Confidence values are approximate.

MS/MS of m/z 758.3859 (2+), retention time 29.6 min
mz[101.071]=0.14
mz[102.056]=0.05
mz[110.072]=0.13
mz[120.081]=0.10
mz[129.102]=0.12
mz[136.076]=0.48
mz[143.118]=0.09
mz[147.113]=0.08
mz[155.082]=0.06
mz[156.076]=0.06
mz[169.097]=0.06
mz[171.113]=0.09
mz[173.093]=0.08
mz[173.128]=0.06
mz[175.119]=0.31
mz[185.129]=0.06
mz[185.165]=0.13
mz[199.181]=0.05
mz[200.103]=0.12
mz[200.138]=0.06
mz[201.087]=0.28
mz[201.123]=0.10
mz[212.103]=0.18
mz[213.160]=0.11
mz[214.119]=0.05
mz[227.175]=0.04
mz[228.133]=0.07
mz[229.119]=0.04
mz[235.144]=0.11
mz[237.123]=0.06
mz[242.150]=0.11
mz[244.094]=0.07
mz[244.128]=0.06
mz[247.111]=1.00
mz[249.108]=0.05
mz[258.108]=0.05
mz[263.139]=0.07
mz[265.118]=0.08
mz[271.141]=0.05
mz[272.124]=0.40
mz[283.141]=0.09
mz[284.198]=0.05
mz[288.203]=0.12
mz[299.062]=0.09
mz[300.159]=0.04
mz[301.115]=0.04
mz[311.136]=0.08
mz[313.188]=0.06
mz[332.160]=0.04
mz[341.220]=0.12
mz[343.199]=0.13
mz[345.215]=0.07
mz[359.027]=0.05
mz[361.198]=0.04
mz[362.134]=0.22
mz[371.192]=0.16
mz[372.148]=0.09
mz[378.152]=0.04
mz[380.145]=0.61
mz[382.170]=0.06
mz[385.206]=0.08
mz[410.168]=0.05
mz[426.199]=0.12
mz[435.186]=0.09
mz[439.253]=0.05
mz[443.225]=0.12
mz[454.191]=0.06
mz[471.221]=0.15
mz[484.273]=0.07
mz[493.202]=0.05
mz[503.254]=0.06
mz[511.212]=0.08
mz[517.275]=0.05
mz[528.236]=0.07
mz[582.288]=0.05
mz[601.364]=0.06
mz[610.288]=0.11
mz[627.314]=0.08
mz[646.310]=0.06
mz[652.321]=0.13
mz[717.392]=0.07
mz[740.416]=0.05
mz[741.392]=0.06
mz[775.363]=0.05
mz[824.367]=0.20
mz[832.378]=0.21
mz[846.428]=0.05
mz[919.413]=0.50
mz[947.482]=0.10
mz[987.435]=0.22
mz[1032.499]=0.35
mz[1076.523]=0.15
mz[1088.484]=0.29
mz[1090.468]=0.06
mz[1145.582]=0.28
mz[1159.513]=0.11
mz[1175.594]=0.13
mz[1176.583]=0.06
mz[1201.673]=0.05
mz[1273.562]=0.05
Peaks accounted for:
  919.413 y9+
  272.124 b3+
  1032.499 y10+
  175.119 y1+
  201.087 b2+
  1145.582 y11+
  832.378 y8+
  371.192 b4+
  343.199 a4+
  173.093 a2+
  484.273 b5+
  244.128 a3+
  646.310 y6+
  102.056 E immonium
  775.363 y7+
  517.275 y5+
  284.198 internal AVL
First choice: AEAVLLSGEEAEAAR
Probability correct: 99%
Formula: C63H106N18O25
Precursor error: -0.3 ppm
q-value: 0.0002
Precursor neutral mass: 1514.757 Da
Order taken from the database: A1-E2, A11-A14

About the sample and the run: Protein digestion was performed with trypsin. Instrument for these spectra: Q Exactive.